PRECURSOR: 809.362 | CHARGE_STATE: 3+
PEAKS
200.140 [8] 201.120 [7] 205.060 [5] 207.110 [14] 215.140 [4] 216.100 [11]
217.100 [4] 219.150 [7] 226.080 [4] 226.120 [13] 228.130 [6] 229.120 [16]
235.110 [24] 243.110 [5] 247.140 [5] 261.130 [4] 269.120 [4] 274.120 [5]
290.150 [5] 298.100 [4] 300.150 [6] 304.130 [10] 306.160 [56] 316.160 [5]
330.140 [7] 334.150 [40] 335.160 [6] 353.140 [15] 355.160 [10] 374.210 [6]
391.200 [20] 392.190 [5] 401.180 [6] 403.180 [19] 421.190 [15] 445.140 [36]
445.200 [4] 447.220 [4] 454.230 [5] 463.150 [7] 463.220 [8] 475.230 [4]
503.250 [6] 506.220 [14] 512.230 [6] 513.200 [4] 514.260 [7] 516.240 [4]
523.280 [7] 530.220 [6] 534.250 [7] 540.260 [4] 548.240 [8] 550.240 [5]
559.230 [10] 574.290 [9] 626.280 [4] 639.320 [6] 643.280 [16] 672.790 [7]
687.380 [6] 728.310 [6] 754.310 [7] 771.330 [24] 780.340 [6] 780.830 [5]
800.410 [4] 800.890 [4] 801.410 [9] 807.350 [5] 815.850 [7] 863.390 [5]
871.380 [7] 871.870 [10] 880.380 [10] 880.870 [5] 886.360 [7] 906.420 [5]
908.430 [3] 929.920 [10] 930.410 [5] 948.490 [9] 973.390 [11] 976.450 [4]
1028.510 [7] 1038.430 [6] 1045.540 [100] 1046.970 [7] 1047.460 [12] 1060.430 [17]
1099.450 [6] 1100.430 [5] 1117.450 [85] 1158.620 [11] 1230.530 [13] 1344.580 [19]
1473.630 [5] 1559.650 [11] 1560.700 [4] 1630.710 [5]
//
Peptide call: FWSFVEASQNIGSSDQHDTDR
Assignment confidence: high, 99%
Modified residues: none | Theoretical neutral mass: 2425.0571 Da | Bond coverage: 17 of 20 | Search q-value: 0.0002 | Order not fixed by the main ion series: F1-W2, S8-Q9, D20-R21
Interpreted peaks: 216.10: internal SQ, 229.12: internal VE, 235.11: internal SF, 243.11: internal QN, 274.12: internal WS, 290.15: y2+, 306.16: a2+, 330.14: internal SQN, 334.15: b2+, 391.20: y3+, 401.18: internal ASQN, 403.18: b3-H2O+, 421.19: b3+, 463.22: internal SFVE, 506.22: y4+, 550.24: b4-H2O+, 559.23: y10++, 643.28: y5+, 672.79: y12++, 728.31: y13-NH3++, 754.31: y6-NH3+, 771.33: y6+, 780.34: y14++, 807.35: y15-NH3++, 815.85: y15++, 871.38: y16-H2O++, 871.87: y16-NH3++, 880.38: y16++, 886.36: y7+, 929.92: y17++, 973.39: y8+, 1038.43: y19-NH3++, 1046.97: y19++, 1060.43: y9+, 1099.45: y10-H2O+, 1100.43: y10-NH3+, 1117.45: y10+, 1230.53: y11+, 1344.58: y12+, 1559.65: y14+, 1630.71: y15+

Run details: The analysed material came from Rattus norvegicus. Digestion was done with trypsin. Acquisition instrument: Q Exactive HF-X.